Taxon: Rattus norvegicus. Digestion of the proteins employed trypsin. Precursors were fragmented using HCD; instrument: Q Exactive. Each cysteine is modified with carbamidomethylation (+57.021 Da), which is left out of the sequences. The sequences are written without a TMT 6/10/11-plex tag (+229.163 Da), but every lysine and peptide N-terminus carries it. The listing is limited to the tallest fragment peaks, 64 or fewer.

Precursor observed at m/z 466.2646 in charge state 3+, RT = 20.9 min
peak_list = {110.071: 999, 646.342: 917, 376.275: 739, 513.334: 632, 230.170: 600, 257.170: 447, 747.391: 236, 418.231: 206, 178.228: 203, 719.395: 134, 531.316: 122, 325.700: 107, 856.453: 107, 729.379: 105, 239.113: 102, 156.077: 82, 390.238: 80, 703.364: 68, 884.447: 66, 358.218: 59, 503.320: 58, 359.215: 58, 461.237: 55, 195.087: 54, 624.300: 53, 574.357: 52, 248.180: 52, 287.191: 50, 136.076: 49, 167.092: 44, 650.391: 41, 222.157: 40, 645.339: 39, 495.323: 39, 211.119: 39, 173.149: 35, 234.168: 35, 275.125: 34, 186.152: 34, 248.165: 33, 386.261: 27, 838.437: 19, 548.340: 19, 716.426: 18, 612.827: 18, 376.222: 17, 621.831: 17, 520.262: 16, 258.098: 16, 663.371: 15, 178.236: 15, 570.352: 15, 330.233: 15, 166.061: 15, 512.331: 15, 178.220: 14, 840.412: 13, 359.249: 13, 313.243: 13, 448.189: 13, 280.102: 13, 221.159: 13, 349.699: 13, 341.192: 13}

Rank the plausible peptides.
GMLDTHHK, very high

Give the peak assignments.
| m/z | ion |
|---|---|
| 110.071 | H immonium |
| 211.119 | internal TH-CO |
| 230.170 | cleaved tag |
| 239.113 | internal TH |
| 257.170 | y2^2 |
| 275.125 | internal HH |
| 287.191 | b1 |
| 325.700 | y3^2 |
| 359.249 | y1-NH3 |
| 376.222 | y4^2 |
| 376.275 | y1 |
| 390.238 | a2 |
| 418.231 | b2 |
| 495.323 | y2-H2O |
| 503.320 | a3 |
| 513.334 | y2 |
| 531.316 | b3 |
| 646.342 | b4 |
| 650.391 | y3 |
| 719.395 | a5 |
| 729.379 | b5-H2O |
| 747.391 | b5 |
| 856.453 | a6 |
| 884.447 | b6 |

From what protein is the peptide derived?
Eukaryotic translation initiation factor 5 (Eif5, Q07205), residues 129 to 136.

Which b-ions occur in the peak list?
b1, b2, b3, b4, b5 and b6.

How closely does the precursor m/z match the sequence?
Calculated m/z: 466.2639; error: +1.5 ppm.